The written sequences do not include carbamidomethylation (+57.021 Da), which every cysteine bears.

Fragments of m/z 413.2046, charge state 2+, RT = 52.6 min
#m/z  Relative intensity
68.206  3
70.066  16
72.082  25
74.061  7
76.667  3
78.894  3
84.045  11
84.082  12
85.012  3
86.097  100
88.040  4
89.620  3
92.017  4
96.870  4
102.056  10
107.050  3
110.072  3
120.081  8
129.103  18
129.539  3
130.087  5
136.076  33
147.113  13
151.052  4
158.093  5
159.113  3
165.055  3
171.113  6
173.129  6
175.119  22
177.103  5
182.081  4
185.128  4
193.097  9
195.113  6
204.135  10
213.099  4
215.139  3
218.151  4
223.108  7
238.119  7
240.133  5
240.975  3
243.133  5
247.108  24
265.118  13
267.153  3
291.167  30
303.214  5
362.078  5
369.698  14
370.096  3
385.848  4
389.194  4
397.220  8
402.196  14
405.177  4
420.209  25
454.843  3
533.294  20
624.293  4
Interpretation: EYLESGK [likely]; alternatively EYIESGK [long shot]
Neutral mass: 824.395 Da
Annotated peaks, taking the likeliest candidate: 84.045 (E-H2O immonium), 84.082 (K-NH3 immonium), 86.097 (L/I immonium), 102.056 (a1), 129.103 (y1-H2O), 130.087 (y1-NH3), 136.076 (Y immonium), 147.113 (y1), 204.135 (y2), 215.139 (internal-LE-CO), 243.133 (internal-LE), 265.118 (a2), 267.153 (y5++), 291.167 (y3), 402.196 (y4-H2O), 420.209 (y4), 533.294 (y5)

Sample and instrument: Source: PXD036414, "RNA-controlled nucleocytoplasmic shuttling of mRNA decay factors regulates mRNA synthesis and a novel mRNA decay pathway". This sample is of Saccharomyces cerevisiae origin. Experimental condition: treatment: anti-FLAG pull-down (bait Xrn1-FLAG); extract: SDS-PAGE in-gel tryptic digest. Proteins were cut into peptides with trypsin. Instrument: Q Exactive; fragmentation: HCD.